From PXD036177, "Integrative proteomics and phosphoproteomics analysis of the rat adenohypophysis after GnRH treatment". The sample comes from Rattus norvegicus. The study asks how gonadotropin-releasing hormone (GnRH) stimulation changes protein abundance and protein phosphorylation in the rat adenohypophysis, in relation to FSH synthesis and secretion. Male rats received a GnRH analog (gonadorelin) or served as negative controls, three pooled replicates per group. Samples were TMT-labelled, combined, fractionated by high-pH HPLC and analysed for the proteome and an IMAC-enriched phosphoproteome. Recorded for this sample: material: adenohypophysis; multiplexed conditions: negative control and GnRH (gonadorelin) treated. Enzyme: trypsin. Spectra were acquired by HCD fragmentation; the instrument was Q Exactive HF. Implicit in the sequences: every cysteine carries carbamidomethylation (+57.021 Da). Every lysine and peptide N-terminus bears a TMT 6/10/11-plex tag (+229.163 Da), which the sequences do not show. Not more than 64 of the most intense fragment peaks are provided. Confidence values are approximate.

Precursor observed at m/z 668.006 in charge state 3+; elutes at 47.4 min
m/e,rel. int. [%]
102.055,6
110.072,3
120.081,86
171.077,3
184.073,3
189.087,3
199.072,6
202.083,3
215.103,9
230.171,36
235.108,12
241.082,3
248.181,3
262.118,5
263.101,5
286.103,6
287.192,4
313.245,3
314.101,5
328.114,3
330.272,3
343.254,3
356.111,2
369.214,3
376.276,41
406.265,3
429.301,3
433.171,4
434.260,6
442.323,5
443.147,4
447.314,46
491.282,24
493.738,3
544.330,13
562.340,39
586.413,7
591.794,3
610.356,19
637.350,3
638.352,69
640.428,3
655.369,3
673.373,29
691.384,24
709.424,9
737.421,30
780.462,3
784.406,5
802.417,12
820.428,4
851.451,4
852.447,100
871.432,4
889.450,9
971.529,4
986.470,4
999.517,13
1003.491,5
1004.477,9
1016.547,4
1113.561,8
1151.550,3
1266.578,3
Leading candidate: GFGFVDFNS(-18.01)EEDAK
Match confidence: likely
Alternatives: GFGFVDFNSE(-18.01)EDAK, unlikely
Ions assigned for the leading candidate: 102.06 is Imm-E, 120.08 is Imm-F, 171.08 is internal-S(-18.01)E-CO, 184.07 is internal-NS(-18.01), 199.07 is internal-S(-18.01)E, 215.10 is internal-VD, 230.17 is tag ion, 235.11 is internal-DF-CO, 262.12 is internal-FN, 263.10 is internal-DF, 287.19 is b1, 328.11 is internal-S(-18.01)EE, 376.28 is y1, 406.27 is a2, 429.30 is y2-H2O, 434.26 is b2, 447.31 is y2, 491.28 is b3, 493.74 is y7-NH3++, 544.33 is y3-H2O, 562.34 is y3, 610.36 is a4, 638.35 is b4, 673.37 is y4-H2O, 691.38 is y4, 709.42 is a5, 737.42 is b5, 802.42 is y5-H2O, 820.43 is y5, 852.45 is b6, 871.43 is y6-H2O, 889.45 is y6, 986.47 is y7-NH3, 999.52 is b7, 1003.49 is y7, 1113.56 is b8